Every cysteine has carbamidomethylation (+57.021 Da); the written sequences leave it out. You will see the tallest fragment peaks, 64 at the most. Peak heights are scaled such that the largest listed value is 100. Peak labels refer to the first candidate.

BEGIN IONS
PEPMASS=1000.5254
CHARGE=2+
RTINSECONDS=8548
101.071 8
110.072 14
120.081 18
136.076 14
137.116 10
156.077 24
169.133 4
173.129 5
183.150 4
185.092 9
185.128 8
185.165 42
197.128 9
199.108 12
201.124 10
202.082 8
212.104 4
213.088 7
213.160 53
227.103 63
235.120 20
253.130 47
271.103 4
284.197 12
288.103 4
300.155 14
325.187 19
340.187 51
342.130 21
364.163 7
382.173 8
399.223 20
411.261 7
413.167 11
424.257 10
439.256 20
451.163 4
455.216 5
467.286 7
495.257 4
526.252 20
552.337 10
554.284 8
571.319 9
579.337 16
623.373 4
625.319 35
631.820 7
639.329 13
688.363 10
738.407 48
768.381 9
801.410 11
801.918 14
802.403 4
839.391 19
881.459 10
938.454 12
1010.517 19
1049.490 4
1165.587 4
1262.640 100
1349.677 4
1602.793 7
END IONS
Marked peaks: y1 +H = 156.077, y2 +P = 253.130, y3 +E = 382.173, y4 +I = 495.257, y7 +TQD = 839.391, y8 +V = 938.454, y10 +VQ = 1165.587, y11 +P = 1262.640, y11++ = 631.820, y12++ +I = 688.363, y14++ +PE = 801.410, b2 +VL = 213.160, b3 +A = 284.197, b4 +D = 399.223, b6 +PE = 625.319, b7 +I = 738.407, y2-H2O = 235.120, y3-H2O = 364.163, y9-NH3 = 1049.490, a2 = 185.165, int(PV-CO) = 169.133, int(VT-CO) = 173.129, int(DP-CO) = 185.092, int(LA) = 185.128, int(PV) = 197.128, int(PE-CO) = 199.108, int(VT) = 201.124, int(DP) = 213.088, int(PE) = 227.103, int(LAD) = 300.155, int(PVQ) = 325.187, int(PEI) = 340.187, int(DPE) = 342.130, int(ADPE) = 413.167, int(PVQV) = 424.257, int(EIPV) = 439.256, int(DPEI) = 455.216, imm. Q = 101.071, imm. H = 110.072, y14++ iso1 = 801.918
Match: VLADPEIPVQVTQDIEPH
Match confidence: high, 99%
Could also be: n/a
PTMs: none
Elemental formula: C89H142N22O30
Calculated monoisotopic mass: 1999.0262 Da
Mass error: +5.0 ppm
Share of listed intensity explained: 79%
Cleavages seen: 12 of 17
Precursor neutral mass: 1999.036 Da
Residues whose order the peaks leave open: V1-L2, P5-E6, V9-Q10, T12-D14

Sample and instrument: Sample source (organism): Homo sapiens. FFPE slices deparaffinised, lysed in SDS/DTT, mixed with super-SILAC standard, FASP trypsin digestion, six-fraction SAX (pH 11–3), C18 StageTips; nanoLC on 50 cm C18 column, Q Exactive data-dependent HCD (top10 batch 1, top5 batch 2). Sample details: material: formalin-fixed paraffin-embedded tumor tissue; clinical group: diffuse large B-cell lymphoma; mixed: patient tumor and super-SILAC cell line standard; extract: tryptic peptides, strong anion exchange fractionation. The spectra were recorded with HCD fragmentation.